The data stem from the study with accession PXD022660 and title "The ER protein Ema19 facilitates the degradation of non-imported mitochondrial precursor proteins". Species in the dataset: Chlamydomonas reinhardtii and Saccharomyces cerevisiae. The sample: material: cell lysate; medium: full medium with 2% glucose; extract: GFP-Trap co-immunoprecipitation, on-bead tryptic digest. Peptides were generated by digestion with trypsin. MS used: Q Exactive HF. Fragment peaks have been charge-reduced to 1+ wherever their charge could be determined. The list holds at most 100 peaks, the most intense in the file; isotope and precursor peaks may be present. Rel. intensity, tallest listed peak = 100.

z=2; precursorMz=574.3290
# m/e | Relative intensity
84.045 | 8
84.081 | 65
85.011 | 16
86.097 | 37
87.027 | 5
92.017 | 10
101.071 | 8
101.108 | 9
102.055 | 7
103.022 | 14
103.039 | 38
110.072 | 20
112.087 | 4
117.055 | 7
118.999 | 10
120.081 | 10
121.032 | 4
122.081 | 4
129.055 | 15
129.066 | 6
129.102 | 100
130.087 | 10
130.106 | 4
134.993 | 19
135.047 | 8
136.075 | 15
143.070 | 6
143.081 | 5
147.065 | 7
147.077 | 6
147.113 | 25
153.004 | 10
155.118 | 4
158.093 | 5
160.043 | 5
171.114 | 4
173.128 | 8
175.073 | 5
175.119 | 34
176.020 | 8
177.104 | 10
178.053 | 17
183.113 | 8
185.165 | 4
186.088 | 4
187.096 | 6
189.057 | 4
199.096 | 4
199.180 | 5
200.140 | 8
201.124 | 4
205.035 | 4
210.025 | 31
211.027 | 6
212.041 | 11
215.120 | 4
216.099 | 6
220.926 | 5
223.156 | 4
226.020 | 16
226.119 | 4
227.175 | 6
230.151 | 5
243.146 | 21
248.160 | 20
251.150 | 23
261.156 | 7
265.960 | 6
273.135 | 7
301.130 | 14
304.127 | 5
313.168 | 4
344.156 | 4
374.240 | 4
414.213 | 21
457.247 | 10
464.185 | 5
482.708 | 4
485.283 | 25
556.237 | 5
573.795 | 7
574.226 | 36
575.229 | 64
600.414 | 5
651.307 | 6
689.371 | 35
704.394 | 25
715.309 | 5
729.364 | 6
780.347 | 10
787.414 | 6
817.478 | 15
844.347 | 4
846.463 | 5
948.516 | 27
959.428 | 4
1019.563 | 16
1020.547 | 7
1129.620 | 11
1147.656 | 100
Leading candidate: KAMLSQQITK (0.99)
Modified residues: none | Calculated monoisotopic mass: 1146.6431 Da | Precursor error: +0.3 ppm | Cleavages seen: 7 of 9 | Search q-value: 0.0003 | Protein match: V-type proton ATPase subunit E (VMA4, P22203) | Precursor neutral mass: 1146.643 Da | Order not fixed by the main ion series: S5-Q7
Explained peaks: 84.045 is imm(Q-NH3); 84.081 is imm(K-NH3); 86.097 is imm(L/I); 101.071 is imm(Q); 101.108 is a1+; 129.102 is y1-H2O+; 130.087 is y1-NH3+; 130.106 is y1-H2O+ isotope; 147.113 is y1+; 183.113 is b2-NH3+; 200.140 is b2+; 230.151 is y2-H2O+; 248.160 is y2+; 313.168 is b3-H2O+; 704.394 is y6+; 787.414 is b7+; 817.478 is y7+; 948.516 is y8+; 1019.563 is y9+; 1147.656 is precursor+